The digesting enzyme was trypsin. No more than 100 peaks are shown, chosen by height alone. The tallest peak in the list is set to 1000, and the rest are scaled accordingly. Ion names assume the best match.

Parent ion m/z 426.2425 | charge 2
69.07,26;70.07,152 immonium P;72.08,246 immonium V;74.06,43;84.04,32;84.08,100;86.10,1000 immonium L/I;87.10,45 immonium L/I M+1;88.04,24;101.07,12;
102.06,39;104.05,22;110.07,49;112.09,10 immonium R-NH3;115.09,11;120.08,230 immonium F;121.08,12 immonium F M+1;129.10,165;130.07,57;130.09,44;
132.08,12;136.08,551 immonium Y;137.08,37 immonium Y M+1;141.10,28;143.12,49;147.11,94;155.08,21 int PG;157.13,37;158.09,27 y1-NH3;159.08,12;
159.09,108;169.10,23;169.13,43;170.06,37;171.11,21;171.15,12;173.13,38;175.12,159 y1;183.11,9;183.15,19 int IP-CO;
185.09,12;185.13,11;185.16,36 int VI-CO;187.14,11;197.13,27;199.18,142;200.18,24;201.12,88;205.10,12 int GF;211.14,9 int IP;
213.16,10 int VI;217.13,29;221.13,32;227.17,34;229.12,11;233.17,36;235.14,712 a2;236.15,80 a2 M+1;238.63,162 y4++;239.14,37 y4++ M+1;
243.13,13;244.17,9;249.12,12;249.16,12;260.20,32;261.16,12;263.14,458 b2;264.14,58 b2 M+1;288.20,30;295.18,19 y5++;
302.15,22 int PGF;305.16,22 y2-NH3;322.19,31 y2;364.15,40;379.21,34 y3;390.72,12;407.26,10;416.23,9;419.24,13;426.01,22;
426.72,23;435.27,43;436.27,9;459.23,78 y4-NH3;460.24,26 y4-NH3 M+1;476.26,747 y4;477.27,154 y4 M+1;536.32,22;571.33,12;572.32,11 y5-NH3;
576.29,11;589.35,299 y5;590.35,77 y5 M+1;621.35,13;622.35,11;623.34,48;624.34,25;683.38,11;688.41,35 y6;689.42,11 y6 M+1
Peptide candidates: {"YVIPGFR": "99%"}
Modifications: none
Molecular formula: C42H62N10O9
Matched intensity: 73%
Bond coverage: 6 of 6
Order taken from the database: none